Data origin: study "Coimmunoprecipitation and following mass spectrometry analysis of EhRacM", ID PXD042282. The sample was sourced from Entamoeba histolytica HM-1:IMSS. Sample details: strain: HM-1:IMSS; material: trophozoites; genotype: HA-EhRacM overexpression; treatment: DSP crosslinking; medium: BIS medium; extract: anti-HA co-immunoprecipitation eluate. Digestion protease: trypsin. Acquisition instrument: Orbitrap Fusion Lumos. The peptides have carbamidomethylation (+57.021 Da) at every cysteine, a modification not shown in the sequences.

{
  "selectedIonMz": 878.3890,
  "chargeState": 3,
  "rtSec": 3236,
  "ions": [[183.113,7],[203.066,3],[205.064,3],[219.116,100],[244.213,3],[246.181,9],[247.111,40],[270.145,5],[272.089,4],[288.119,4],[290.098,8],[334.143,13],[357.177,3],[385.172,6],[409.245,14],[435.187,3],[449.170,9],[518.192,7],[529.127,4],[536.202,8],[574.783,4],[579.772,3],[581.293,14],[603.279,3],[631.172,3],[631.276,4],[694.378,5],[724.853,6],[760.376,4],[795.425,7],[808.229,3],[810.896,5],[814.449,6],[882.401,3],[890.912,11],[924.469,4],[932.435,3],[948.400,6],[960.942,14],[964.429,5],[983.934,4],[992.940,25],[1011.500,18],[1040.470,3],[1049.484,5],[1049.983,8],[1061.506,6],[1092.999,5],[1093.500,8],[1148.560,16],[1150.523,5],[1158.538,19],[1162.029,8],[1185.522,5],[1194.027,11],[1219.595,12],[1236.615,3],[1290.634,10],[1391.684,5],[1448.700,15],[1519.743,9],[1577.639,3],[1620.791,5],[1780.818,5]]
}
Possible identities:
1. M(ox)VSDSIGM(ox)CTAGTAAHSETIGDYVK, probability 0.99
Mods: oxidation on M1 and oxidation on M8
Calculated mass: 2632.1455 Da
Explained intensity: 87%
Bonds covered: 21 of 24
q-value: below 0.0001
Species: Entamoeba histolytica
Residues whose order the peaks leave open: M1-V2, G21-D22, V24-K25
Peak assignments:
- y2 +VK, 246.181
- y3 +Y, 409.245
- y5 +GD, 581.293
- y6 +I, 694.378
- y7 +T, 795.425
- y8 +E, 924.469
- y9 +S, 1011.500
- y10 +H, 1148.560
- y10^2, 574.783
- y11 +A, 1219.595
- y12 +A, 1290.634
- y13 +T, 1391.684
- y14 +G, 1448.700
- y14^2, 724.853
- y15 +A, 1519.743
- y15^2, 760.376
- y16 +T, 1620.791
- y16^2, 810.896
- y17 +C, 1780.818
- y17^2, 890.912
- y18^2 +M(ox), 964.429
- y19^2 +G, 992.940
- y20^2 +I, 1049.484
- y21^2 +S, 1092.999
- y23^2 +SD, 1194.027
- b2 +M(ox)V, 247.111
- b3 +S, 334.143
- b4 +D, 449.170
- b5 +S, 536.202
- y17-NH3^2, 882.401
- y18-CH4SO^2, 932.435
- y19-CH4SO^2, 960.942
- y19-H2O^2, 983.934
- y20-H2O^2, 1040.470
- y23-CH4SO^2, 1162.029
- y23-NH3^2, 1185.522
- b2-CH4SO, 183.113
- b3-CH4SO, 270.145
- b4-CH4SO, 385.172
- b5-H2O, 518.192
- b6-H2O, 631.276
- a2, 219.116
- int. SD, 203.066
- int. GM(ox), 205.064
- int. SDS-H2O, 272.089
- int. SDS, 290.098
- int. GDYV, 435.187
- y20^2 13C, 1049.983
- y21^2 13C, 1093.500